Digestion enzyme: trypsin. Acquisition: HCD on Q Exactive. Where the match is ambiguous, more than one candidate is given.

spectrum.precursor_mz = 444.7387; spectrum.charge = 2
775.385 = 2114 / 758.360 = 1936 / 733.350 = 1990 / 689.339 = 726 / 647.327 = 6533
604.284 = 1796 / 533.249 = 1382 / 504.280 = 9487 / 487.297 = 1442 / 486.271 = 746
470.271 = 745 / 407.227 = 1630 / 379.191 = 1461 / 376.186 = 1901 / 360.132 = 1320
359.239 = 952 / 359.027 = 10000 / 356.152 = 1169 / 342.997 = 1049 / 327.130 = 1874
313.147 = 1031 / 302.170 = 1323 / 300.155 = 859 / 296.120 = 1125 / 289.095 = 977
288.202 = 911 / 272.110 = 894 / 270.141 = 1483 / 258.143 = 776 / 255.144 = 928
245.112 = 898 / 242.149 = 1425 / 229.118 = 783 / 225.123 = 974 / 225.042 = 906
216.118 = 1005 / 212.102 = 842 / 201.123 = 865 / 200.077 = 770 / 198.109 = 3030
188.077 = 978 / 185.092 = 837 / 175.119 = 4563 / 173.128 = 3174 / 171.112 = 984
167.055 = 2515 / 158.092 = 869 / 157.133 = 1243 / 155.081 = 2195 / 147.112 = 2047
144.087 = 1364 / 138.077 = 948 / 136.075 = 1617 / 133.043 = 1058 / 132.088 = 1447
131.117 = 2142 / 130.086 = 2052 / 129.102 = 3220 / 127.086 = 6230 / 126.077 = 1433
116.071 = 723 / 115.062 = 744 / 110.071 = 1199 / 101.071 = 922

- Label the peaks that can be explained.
  175.12 = y1; 288.20 = y2; 359.24 = y3; 487.30 = y4; 647.33 = y5; 775.39 = y6; 242.15 = b2; 158.09 = y1-17; 470.27 = y4-17; 758.36 = y6-17; 225.12 = b2-17; 101.07 = immonium Q; 133.04 = immonium C(cam)

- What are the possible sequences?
  1) IQC[+57.0215]QAIR (0.99)

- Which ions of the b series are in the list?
  b2.

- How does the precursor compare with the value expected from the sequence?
  The m/z should be 444.7396 in theory, so the error is -2.1 ppm.

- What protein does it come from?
  Immunoglobulin alpha Fc receptor (FCAR, P24071, Homo sapiens), residues 47 to 53.